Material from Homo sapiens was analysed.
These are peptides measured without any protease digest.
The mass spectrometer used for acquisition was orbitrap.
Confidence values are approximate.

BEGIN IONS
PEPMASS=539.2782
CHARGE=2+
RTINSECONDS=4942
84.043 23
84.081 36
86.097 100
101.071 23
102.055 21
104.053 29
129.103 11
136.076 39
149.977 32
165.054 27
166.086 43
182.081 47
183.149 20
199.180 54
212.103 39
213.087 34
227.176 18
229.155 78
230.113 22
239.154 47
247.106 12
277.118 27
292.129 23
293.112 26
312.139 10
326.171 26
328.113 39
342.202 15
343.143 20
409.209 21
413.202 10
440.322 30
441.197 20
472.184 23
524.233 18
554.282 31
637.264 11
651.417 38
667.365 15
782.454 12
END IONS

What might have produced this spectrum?
1. LIDPDLTQY [99%]

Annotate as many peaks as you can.
182.081 is y1, 227.176 is b2, 342.202 is b3, 554.282 is b5, 667.365 is b6, 292.129 is y2-H2O, 293.112 is y2-NH3, 199.180 is a2, 326.171 is int. IDP, 328.113 is int. DPD, 441.197 is int. IDPD, 86.097 is immonium L/I, 101.071 is immonium Q, 136.076 is immonium Y